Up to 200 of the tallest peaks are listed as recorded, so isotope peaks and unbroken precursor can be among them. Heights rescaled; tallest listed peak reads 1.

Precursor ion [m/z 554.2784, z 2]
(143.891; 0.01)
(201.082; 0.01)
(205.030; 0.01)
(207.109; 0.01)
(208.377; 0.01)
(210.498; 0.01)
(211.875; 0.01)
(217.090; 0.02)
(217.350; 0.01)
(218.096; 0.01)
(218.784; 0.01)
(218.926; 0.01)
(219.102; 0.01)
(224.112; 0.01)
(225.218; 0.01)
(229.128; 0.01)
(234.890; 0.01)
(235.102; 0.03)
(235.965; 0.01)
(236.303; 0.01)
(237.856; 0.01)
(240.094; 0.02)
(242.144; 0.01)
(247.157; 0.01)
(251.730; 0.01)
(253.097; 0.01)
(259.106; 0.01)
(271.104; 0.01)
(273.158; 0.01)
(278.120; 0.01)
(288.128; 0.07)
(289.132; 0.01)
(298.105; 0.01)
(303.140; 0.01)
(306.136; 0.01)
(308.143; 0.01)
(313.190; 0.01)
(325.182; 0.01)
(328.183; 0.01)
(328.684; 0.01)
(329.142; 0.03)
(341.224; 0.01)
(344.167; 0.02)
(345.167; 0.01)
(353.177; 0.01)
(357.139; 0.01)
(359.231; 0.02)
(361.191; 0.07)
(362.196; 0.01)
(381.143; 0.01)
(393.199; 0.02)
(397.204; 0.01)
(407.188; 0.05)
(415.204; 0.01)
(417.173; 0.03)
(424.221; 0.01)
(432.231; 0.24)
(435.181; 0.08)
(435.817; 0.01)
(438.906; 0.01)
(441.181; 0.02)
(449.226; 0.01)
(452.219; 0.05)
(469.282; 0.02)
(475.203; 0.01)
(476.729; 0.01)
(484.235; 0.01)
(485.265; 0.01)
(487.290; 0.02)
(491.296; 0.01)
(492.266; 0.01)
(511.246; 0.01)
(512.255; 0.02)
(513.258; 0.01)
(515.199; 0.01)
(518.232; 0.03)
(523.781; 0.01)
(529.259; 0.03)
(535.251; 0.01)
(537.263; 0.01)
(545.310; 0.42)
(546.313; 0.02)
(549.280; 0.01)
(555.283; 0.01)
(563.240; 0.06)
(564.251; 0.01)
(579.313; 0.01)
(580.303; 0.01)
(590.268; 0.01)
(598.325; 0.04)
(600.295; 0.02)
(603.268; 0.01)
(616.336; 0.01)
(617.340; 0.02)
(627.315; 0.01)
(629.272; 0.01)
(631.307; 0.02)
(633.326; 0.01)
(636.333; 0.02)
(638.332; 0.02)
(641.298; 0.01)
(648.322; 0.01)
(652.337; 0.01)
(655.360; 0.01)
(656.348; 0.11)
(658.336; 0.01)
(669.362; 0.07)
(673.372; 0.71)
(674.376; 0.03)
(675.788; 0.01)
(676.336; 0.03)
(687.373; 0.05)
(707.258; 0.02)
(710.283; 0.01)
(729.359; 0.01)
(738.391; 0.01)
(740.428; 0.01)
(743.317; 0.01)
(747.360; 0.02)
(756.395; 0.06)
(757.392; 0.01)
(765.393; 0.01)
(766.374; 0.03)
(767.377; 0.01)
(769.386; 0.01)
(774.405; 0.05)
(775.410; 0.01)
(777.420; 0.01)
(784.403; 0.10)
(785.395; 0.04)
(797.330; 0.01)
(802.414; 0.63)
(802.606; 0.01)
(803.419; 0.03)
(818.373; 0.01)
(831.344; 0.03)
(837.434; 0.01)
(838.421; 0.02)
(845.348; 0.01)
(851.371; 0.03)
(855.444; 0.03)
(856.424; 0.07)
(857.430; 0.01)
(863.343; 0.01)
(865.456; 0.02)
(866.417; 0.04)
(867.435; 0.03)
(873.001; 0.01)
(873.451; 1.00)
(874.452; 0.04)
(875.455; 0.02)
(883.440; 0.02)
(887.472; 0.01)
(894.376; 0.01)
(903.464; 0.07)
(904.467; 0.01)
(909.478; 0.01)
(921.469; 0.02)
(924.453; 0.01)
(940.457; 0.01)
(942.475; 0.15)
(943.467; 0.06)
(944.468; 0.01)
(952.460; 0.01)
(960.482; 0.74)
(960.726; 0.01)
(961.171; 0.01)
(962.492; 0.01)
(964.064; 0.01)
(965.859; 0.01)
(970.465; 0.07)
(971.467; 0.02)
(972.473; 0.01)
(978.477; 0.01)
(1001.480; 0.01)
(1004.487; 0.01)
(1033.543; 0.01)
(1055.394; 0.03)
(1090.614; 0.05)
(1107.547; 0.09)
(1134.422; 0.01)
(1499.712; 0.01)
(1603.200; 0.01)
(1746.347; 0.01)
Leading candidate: FSAEQIARW (confidence 99%)
Modifications: none | Calculated mass: 1106.5509 Da | Mass error: -7.8 ppm | Intensity explained: 78% | Bonds covered: 8 of 8 | Protein match: Dolichyl-diphosphooligosaccharide--protein glycosyltransferase subunit MAGT1 (MAGT1, Q9H0U3) | Protein positions: 161-169 | Neutral mass: 1106.542 Da | Order taken from the database: none
Peak assignments:
201.082	int AE
207.109	a2
217.090	b2-H2O
218.096	b2-H2O M+1
219.102	b2-H2O M+2
235.102	b2
242.144	int QI
273.158	y4^2+
288.128	b3-H2O
289.132	b3-H2O M+1
306.136	b3
328.684	y5-NH3^2+
329.142	int AEQ
341.224	int IAR
344.167	y2-NH3
345.167	y2-NH3 M+1
361.191	y2
362.196	y2 M+1
393.199	y6-NH3^2+
407.188	a4
415.204	y3-NH3
417.173	b4-H2O
432.231	y3
435.181	b4
469.282	int QIAR
535.251	a5
545.310	y4
546.313	y4 M+1
563.240	b5
564.251	b5 M+1
648.322	a6
656.348	y5-NH3
673.372	y5
674.376	y5 M+1
676.336	b6
729.359	b7-H2O
747.360	b7
784.403	y6-H2O
785.395	y6-NH3
802.414	y6
803.419	y6 M+1
855.444	y7-H2O
856.424	y7-NH3
857.430	y7-NH3 M+1
873.451	y7
874.452	y7 M+1
875.455	a8
903.464	b8
904.467	b8 M+1
942.475	y8-H2O
943.467	y8-NH3
944.468	y8-NH3 M+1
960.482	y8
1107.547	precursor

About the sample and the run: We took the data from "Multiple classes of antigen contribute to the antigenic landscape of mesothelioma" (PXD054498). Taxon: Homo sapiens. Experimental condition: material: pleural effusion cells; clinical group: epithelioid malignant pleural mesothelioma; extract: HLA class I peptides (W6/32 immunoprecipitation). Data were acquired on peptides that had not been treated with a protease. Recorded on Bruker Daltonics timsTOF series.